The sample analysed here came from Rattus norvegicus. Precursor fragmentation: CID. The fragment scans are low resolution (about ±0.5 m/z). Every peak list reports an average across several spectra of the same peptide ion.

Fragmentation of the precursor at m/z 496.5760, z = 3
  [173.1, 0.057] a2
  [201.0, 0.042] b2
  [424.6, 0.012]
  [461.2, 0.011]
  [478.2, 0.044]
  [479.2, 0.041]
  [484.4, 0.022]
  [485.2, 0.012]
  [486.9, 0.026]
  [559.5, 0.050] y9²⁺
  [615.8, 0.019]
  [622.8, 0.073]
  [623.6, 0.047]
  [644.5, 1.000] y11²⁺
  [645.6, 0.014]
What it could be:
  SLGLCGMVWEHQK [90%]
Formula: C65H102N18O18S2
Share of listed intensity explained: 78%
Order not fixed by the main ion series: S1-L2, G3-L4, C5-K13